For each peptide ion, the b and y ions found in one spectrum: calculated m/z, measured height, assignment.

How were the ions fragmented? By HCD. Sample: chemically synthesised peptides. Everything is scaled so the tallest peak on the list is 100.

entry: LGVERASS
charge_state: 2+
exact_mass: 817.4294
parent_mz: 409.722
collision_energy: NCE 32
mass_to_charge: [106.05, 171.11, 193.08, 324.67, 420.22, 549.26, 555.32, 626.36, 648.33, 705.35]
I: [2, 7, 1, 1, 7, 25, 2, 1, 23, 100]
assignment: ["y1", "b2", "y2", "y6(2+)", "y4", "y5", "b5", "b6", "y6", "y7"]

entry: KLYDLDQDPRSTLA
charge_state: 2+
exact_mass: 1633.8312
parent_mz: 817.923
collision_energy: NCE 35
mass_to_charge: [242.19, 405.25, 520.28, 633.36, 644.37, 748.39, 759.40, 887.46, 991.47, 1002.49, 1115.57, 1230.60]
I: [5, 5, 6, 3, 100, 3, 1, 4, 8, 4, 3, 3]
assignment: ["b2", "b3", "b4", "b5", "y6", "b6", "y7", "y8", "b8", "y9", "y10", "y11"]

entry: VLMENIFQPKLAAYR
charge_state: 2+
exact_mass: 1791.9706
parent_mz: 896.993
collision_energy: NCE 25
mass_to_charge: [175.12, 213.16, 409.22, 480.26, 587.29, 660.87, 700.37, 725.40, 790.92, 818.49, 847.44, 946.55, 975.50, 1093.62, 1206.70, 1320.74]
I: [22, 33, 11, 11, 22, 22, 22, 22, 67, 78, 22, 44, 22, 100, 11, 22]
assignment: ["y1", "b2", "y3", "y4", "b5", "y11(2+)", "b6", "y12(2+)", "y13(2+)", "y7", "b7", "y8", "b8", "y9", "y10", "y11"]

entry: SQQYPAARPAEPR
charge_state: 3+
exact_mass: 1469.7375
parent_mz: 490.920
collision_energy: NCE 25
mass_to_charge: [216.10, 272.17, 344.16, 434.24, 482.77, 507.22, 564.30, 569.30, 628.33]
I: [23, 17, 7, 1, 40, 2, 37, 1, 100]
assignment: ["b2", "y2", "b3", "y8(2+)", "y9(2+)", "b4", "y10(2+)", "y5", "y11(2+)"]

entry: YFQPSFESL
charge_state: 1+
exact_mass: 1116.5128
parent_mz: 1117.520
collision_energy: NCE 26
mass_to_charge: [311.14, 348.18, 439.20, 495.24, 536.25, 582.28, 623.28, 679.33, 770.35, 807.39, 899.39, 986.43]
I: [4, 1, 12, 3, 2, 1, 3, 100, 7, 13, 14, 5]
assignment: ["b2", "y3", "b3", "y4", "b4", "y5", "b5", "y6", "b6", "y7", "b7", "b8"]

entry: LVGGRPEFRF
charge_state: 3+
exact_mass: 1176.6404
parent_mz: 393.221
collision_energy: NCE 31
mass_to_charge: [166.09, 213.16, 322.19, 348.18, 454.74, 469.26, 483.25, 532.79, 695.35]
I: [2, 4, 5, 3, 1, 10, 100, 47, 13]
assignment: ["y1", "b2", "y2", "y5(2+)", "y7(2+)", "y3", "y8(2+)", "y9(2+)", "y5"]

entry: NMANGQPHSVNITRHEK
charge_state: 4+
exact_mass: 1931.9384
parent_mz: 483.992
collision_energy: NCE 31
mass_to_charge: [147.11, 246.09, 276.16, 317.13, 407.55, 413.21, 439.91, 501.60, 539.61, 542.30, 563.29, 569.32, 610.83, 632.30, 659.35, 751.89, 808.92, 844.43, 897.49, 996.56, 1083.59]
I: [8, 14, 2, 4, 3, 5, 19, 6, 10, 15, 12, 2, 13, 6, 100, 21, 10, 2, 7, 5, 11]
assignment: ["y1", "b2", "y2", "b3", "y10(3+)", "y3", "y11(3+)", "y13(3+)", "y14(3+)", "y9(2+)", "y15(3+)", "y4", "y10(2+)", "b12(2+)", "y11(2+)", "y13(2+)", "y14(2+)", "y15(2+)", "y7", "y8", "y9"]